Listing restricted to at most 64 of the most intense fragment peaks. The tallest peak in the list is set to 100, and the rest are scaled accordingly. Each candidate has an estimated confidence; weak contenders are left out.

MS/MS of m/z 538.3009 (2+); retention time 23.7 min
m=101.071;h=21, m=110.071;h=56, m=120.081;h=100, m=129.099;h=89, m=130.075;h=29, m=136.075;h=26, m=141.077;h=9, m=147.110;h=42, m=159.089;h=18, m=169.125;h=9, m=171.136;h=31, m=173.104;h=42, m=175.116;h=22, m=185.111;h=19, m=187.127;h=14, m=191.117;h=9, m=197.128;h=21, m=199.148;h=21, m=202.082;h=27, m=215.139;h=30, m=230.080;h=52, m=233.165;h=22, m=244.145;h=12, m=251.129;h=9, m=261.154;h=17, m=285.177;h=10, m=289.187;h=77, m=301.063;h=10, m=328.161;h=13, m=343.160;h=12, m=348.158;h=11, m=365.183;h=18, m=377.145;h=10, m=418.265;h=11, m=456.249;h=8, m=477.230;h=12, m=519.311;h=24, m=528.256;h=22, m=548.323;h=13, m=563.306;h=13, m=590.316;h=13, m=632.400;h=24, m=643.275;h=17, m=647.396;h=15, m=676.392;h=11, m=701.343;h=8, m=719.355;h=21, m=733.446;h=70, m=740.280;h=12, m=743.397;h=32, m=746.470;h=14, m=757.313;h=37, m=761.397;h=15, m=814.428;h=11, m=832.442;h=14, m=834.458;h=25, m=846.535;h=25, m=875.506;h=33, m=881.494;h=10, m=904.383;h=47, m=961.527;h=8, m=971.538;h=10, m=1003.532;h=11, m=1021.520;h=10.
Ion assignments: y(1) +K (147.110), y(4) +GTL (418.265), y(5) +T (519.311), y(6) +L (632.400), y(7) +T (733.446), y(8) +I (846.535), b(2) +ND (230.080), b(3) +I (343.160), a(2) (202.082)
Proposed peptide: NDITLTGTLK, probability 0.99
PTMs: none; Explained intensity: 19%; Bonds covered: 6 of 9; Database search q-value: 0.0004

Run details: Proteolysis was carried out with trypsin.